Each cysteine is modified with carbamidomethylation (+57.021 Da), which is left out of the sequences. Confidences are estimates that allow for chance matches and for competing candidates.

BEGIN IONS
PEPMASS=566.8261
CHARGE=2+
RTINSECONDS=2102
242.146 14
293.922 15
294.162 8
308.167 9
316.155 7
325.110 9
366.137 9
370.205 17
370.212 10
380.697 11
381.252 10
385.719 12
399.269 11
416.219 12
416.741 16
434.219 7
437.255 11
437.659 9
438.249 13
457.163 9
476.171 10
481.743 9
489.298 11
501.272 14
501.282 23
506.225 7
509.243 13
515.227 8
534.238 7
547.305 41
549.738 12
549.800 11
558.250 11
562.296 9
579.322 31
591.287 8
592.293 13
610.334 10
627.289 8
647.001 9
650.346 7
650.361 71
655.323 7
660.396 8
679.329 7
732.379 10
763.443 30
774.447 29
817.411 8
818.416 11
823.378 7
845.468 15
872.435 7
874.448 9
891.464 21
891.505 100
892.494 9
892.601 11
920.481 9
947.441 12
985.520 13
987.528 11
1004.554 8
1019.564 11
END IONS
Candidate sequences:
1) LQQIAQIYR (confident)
Molecular formula: C51H85N15O14
Monoisotopic mass: 1131.6400 Da
Precursor error: -2.1 ppm
Explained intensity: 31%
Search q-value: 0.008
Taxon: Candidatus Lokiarchaeum
Neutral mass: 1131.638 Da
Order taken from the database: Q6-R9
Fragment matches: 891.505 -> y7+, 650.361 -> y5+, 579.322 -> y4+, 763.443 -> y6+, 370.205 -> b3+, 242.146 -> b2+, 1019.564 -> y8+, 562.296 -> y4-NH3+

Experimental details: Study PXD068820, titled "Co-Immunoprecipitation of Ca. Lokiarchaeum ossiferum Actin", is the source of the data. Origin (species): Candidatus Lokiarchaeum ossiferum. Experimental condition: material: formaldehyde-crosslinked cell lysate; treatment: anti-Lokiactin antibody pull-down; extract: immunoprecipitation, on-bead digest. Peptides were generated by digestion with trypsin. Data acquired on timsTOF HT.